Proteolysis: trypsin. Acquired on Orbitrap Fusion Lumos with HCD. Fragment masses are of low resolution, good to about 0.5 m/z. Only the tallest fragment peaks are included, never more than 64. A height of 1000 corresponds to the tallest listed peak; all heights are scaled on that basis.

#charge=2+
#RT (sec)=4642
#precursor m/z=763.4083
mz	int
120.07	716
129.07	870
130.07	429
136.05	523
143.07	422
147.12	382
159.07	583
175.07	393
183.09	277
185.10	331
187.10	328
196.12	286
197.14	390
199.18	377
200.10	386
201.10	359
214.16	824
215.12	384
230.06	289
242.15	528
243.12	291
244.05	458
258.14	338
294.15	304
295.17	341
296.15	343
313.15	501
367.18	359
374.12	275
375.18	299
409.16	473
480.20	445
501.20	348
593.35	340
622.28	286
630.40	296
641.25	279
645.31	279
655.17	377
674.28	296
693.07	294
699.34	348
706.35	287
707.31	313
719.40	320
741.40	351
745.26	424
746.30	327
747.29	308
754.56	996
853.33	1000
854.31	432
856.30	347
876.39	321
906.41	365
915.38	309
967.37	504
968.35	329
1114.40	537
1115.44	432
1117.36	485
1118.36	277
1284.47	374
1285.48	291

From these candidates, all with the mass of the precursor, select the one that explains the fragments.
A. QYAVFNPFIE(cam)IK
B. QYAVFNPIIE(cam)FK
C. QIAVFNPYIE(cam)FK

It's C: QIAVFNPYIE(cam)FK.

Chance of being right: 0.90
Peak labels: 120.07 = imm(F), 129.07 = y1-H2O, 136.05 = imm(Y), 147.12 = y1, 214.16 = a2, 242.15 = b2, 294.15 = y2, 295.17 = b3-H2O, 296.15 = b3-NH3, 313.15 = b3, 480.20 = y3, 593.35 = y4, 645.31 = a6, 699.34 = y11 2+, 754.56 = precursor-H2O 2+, 853.33 = y6, 854.31 = y6 M+1, 967.37 = y7, 968.35 = y7 M+1, 1114.40 = y8, 1115.44 = y8 M+1